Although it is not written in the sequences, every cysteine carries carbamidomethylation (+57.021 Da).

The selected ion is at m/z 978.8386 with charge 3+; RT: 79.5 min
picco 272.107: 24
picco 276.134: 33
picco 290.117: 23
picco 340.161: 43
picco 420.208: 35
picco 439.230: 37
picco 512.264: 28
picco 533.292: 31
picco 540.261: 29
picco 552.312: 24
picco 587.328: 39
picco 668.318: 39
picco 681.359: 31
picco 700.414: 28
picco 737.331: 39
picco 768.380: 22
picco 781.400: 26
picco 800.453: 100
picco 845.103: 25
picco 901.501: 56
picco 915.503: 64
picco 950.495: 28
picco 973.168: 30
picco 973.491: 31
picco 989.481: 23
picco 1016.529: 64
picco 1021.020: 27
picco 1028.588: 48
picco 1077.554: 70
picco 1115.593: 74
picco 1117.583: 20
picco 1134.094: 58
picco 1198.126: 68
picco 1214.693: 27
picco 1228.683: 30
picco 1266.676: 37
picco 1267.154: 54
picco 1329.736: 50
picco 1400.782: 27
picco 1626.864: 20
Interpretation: MSALHQIIYTQPEWSVLSQIGNQLR and a sodium ion in place of a proton (+21.982 Da), position not fixed by the fragments (confidence 90%)
Peak labels: {"b3-H2O": 272.107, "b3": 290.117, "b8-NH3²⁺": 439.230, "a5": 512.264, "b5": 540.261, "y5": 587.328, "b6": 668.318, "y6": 700.414, "b7": 781.400, "y8": 915.503, "precursor-NH3³⁺": 973.168, "y17²⁺": 1021.020, "y9": 1028.588, "y18²⁺": 1077.554, "y19²⁺": 1134.094, "y20²⁺": 1198.126, "y11": 1214.693, "y12": 1400.782}

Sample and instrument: The digesting enzyme was trypsin. Acquired with HCD fragmentation.